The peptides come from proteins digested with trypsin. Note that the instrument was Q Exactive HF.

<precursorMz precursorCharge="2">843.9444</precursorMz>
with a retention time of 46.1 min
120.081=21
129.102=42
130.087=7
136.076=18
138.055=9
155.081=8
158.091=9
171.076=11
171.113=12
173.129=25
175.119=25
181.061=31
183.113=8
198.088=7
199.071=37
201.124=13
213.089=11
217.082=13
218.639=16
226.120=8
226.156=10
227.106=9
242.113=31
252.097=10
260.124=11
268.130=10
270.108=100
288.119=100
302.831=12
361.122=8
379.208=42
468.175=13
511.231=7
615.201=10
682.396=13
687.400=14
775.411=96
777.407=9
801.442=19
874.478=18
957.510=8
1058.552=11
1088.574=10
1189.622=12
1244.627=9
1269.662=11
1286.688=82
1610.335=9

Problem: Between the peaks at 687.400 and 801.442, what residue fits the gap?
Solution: They sit 114.042 apart, and that matches asparagine (N) (residue mass 114.043).

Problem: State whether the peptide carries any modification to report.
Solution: Yes. To report: acetylation on the N-terminus.

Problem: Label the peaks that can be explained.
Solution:
175.119,y1 +R
687.400,y6
801.442,y7 +N
1286.688,y12
217.082,b2 +(+42.01)-SS
288.119,b3 +A
158.091,y1-NH3
1269.662,y12-NH3
199.071,b2-H2O
270.108,b3-H2O
260.124,a3
173.129,internal-TV-CO
183.113,internal-TV-H2O
201.124,internal-TV

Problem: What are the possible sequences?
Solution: (+42.01)-SSAIPTSTVNPVKGMR
Confidence: 99%
Alternatives: none in contention